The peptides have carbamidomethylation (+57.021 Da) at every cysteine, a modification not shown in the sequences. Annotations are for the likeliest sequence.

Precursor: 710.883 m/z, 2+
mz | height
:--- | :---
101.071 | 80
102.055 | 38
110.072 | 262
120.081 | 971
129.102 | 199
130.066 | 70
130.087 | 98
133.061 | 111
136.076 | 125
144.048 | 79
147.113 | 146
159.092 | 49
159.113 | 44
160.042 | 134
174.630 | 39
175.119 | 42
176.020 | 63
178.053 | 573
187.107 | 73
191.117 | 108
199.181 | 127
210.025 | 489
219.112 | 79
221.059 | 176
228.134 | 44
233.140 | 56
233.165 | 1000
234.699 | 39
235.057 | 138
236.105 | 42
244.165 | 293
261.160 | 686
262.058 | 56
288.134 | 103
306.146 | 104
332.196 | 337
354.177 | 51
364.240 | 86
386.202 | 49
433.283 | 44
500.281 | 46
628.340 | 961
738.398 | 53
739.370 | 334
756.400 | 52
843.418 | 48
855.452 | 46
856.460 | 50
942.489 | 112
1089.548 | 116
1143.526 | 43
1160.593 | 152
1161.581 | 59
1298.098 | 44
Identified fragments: y1 147.113; y5 628.340; y6 756.400; y7 855.452; y8 942.489; y9 1089.548; y10 1160.593; b2 261.160; b3 332.196; y1-H2O 129.102; y1-NH3 130.087; y3-NH3 386.202; y6-NH3 739.370; a2 233.165; internal SV-CO 159.113; internal SV 187.107; internal AF-CO 191.117; internal AF 219.112; internal VQ 228.134; internal AFS-H2O 288.134; internal AFS 306.146; internal QPQ 354.177; immonium Q 101.071; immonium F 120.081; y7 M+1 856.460
Call: FIAFSVQPQQQK, probability 0.99
PTMs: none | Formula: C66H101N17O18 | Calculated mass: 1419.7510 Da | Matched intensity: 64% | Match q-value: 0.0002 | Precursor neutral mass: 1419.751 Da

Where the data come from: Protease used: trypsin. Measurements were performed with Orbitrap Fusion as the instrument. These are deconvoluted peaks, so an ion of higher charge, the precursor included, can appear at its 1+ m/z.